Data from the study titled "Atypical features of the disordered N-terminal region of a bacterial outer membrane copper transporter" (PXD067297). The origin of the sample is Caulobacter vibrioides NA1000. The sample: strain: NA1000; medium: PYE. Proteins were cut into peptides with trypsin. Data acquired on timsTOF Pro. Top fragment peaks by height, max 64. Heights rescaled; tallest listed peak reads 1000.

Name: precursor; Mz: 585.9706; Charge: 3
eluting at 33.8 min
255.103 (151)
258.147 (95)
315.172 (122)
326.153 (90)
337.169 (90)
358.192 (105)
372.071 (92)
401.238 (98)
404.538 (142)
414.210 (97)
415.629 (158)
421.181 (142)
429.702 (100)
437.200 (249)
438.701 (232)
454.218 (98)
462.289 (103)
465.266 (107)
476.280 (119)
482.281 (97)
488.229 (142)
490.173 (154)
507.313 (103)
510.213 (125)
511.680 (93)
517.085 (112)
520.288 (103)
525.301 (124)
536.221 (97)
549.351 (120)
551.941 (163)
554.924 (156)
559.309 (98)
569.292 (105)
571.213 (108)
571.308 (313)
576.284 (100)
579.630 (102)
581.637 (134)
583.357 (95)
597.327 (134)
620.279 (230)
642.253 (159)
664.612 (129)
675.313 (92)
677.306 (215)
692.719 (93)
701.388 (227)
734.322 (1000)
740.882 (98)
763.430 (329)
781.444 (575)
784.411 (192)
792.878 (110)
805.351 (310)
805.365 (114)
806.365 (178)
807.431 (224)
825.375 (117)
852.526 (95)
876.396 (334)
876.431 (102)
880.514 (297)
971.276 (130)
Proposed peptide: EKVDVPLVAAGGIC(cam)DGR
Confidence: near certain
Modified residues: carbamidomethylation on C14
Calculated monoisotopic mass: 1754.8985 Da
Precursor error: -4.9 ppm
Share of listed intensity explained: 41%
Bonds covered: 8 of 16
Stretches of unproven order: E1-K2, V3-V5, P6-L7, I13-R17
Peak identities: 734.32 (y7) | 781.44 (b7) | 876.40 (y9) | 763.43 (b7-H2O) | 571.31 (b5) | 880.51 (b8) | 438.70 (y9^2) | 620.28 (y5) | 677.31 (y6) | 490.17 (y4-NH3) | 488.23 (y10^2) | 476.28 (b9^2) | 805.37 (y8) | 429.70 (y9-H2O^2) | 740.88 (y15-H2O^2) | 258.15 (b2)